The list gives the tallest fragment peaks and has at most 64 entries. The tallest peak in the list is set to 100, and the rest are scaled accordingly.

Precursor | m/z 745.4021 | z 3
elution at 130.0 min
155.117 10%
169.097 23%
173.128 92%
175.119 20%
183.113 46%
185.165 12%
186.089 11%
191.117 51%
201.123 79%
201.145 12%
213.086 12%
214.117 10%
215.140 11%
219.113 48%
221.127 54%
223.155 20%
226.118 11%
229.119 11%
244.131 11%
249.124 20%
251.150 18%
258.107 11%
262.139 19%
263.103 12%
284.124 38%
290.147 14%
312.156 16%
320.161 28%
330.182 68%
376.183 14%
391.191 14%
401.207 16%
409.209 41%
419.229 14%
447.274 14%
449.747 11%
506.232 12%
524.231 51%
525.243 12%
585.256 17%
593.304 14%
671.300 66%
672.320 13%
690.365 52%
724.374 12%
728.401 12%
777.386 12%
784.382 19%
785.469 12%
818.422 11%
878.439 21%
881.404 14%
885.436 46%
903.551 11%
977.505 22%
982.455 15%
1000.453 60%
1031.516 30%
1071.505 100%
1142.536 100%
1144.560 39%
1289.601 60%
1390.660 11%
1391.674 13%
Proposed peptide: HIPVPDASVDLIVTSPPYWK, probability 0.99
PTMs: none; Calculated mass: 2233.1783 Da; Explained intensity: 18%; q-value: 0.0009; From protein: Methyltransferase (Rmet_2670, Q1LJY3); Location: 28-47; Residues the ladder does not order: H1-I2, P3-V4, P5-D6, A7-S8, V9-D10, P17-K20
Peaks accounted for:
223.16 a2
251.15 b2
330.18 b6++
409.21 b8++
447.27 b4
449.75 b9-H2O++
593.30 y4
690.37 y5
777.39 y6
878.44 y7
977.51 y8
1031.52 b10
Further peaks fit a co-eluting peptide: VTFAADTLFDFDK (2+, m/z 745.37): b2 201.12, y2 262.14, b4 419.23, y4 524.23, y5 671.30, y6 784.38, y7 885.44, y8 1000.45, y10 1142.54, y11 1289.60

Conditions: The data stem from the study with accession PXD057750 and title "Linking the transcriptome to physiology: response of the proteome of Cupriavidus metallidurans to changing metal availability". Biological source: Cupriavidus metallidurans CH34. The sample: medium: Tris-buffered mineral salt medium with sodium gluconate. Cleaved with trypsin. The measurements used Orbitrap Exploris 480 as the mass spectrometer and HCD for fragmentation.